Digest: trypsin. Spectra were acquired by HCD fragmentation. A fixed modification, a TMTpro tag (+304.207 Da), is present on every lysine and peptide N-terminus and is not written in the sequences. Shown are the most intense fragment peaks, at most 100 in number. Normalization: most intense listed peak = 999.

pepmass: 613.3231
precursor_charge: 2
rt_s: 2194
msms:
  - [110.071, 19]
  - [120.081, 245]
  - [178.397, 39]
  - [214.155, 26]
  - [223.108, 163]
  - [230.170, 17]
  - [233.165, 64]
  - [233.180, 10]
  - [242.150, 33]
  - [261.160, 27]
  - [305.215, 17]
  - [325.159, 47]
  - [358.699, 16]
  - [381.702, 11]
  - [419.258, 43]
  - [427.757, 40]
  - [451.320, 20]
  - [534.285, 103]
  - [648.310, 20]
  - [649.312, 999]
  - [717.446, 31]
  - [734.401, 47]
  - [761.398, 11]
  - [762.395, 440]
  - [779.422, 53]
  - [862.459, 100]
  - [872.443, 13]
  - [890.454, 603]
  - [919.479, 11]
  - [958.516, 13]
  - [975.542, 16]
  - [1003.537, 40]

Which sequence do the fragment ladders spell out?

The precursor sits at m/z 613.3231 with charge 2+, so the neutral mass is 1224.632 Da.

b ladder (N-terminus first), start = proton (1.007):
b1 419.258: +418.251 = N with the terminal +304.21
b2 534.285: +115.027 = D
b3 649.312: +115.027 = D
b4 762.395: +113.083 = L/I
b5 890.454: +128.059 = Q
b6 1003.537: +113.083 = L/I
Subtract the last b ion from the whole peptide (MH+, less water): 204.09 = tentatively F + G, order unknown

These singly charged ions give only part of the sequence: NDDLQL<204.09>. Each L may be isoleucine.

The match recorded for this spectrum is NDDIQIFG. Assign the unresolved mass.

- FG: calculated 204.090, observed 204.09
The peptide's calculated mass is 1224.631 Da.

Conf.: confident, 99%
Fragment assignments:
| m/z | ion |
|---|---|
| 223.108 | y2 |
| 419.258 | b1 |
| 534.285 | b2 |
| 649.312 | b3 |
| 762.395 | b4 |
| 890.454 | b5 |
| 1003.537 | b6 |
| 872.443 | b5-H2O |
| 734.401 | a4 |
| 862.459 | a5 |
| 975.542 | a6 |
| 214.155 | int(IQ-CO) |
| 233.165 | int(IF-CO) |
| 242.150 | int(IQ) |
| 261.160 | int(IF) |
| 120.081 | imm F |
| 305.215 | cleaved tag |